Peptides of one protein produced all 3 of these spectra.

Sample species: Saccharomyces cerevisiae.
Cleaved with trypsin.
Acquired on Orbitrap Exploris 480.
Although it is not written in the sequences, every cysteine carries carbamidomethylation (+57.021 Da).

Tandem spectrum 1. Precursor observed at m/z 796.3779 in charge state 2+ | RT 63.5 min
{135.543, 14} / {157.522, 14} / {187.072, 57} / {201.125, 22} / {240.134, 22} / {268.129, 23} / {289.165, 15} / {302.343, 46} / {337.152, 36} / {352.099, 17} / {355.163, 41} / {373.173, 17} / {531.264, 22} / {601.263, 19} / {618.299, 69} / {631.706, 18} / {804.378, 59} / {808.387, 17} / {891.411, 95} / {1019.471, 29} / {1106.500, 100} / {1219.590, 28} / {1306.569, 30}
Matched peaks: y2 +NR 289.165, y4 +NQ 531.264, y5 +S 618.299, y6 +W 804.378, y7 +S 891.411, y8 +Q 1019.471, y9 +S 1106.500, y10 +L 1219.590, b2 +EG 187.072, b4 +VS 373.173, b3-18 268.129, b4-18 355.163, internal-SL 201.125
Suggested sequence: EGVSLSQSWSNQNR
Confidence: 99%

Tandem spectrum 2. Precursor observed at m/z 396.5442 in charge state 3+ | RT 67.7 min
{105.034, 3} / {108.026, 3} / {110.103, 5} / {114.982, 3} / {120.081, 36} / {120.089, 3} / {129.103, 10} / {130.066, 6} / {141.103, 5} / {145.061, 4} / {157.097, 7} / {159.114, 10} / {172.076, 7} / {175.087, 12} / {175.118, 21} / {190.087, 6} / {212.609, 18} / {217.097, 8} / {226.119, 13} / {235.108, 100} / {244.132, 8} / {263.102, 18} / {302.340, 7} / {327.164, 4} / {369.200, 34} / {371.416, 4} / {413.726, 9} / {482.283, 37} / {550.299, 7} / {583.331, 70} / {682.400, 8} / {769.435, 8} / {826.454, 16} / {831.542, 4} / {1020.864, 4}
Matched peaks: y1 +R 175.118, y3 +GH 369.200, y4 +L 482.283, y5 +T 583.331, y6 +V 682.400, y7 +S 769.435, y8 +G 826.454, y8^2+ 413.726, b2 +DF 263.102, a2 235.108, internal-VG-28 129.103, internal-GS 145.061, internal-VG 157.097, internal-VGS-18 226.119, internal-VGS 244.132, imm(F) 120.081
Suggested sequence: DFVGSVTLGHR
Confidence: 99%

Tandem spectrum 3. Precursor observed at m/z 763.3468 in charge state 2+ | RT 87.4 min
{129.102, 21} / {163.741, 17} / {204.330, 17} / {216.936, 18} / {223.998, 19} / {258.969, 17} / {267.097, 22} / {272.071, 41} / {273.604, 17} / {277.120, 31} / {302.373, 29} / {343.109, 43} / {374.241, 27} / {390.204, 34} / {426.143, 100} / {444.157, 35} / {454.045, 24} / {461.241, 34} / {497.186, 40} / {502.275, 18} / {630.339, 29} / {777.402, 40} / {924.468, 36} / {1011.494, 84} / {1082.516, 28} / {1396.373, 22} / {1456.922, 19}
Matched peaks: y4 502.275, y5 +Q 630.339, y6 +F 777.402, y7 +F 924.468, y8 +S 1011.494, b2 +[Gln->pyro-Glu]-QC 272.071, b3 +A 343.109, b4 +T 444.157, b4-18 426.143, b5-18 497.186
Suggested sequence: [Gln->pyro-Glu]-QCATASFFQNVNR
Confidence: 99%

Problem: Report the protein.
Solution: Non-selective voltage-gated ion channel 2 (POR2, P40478).

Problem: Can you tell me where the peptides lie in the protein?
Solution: EGVSLSQSWSNQNR (67-80), DFVGSVTLGHR (134-144), QCATASFFQNVNR (185-197).

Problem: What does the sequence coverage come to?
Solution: 38 of 281 residues covered (14%).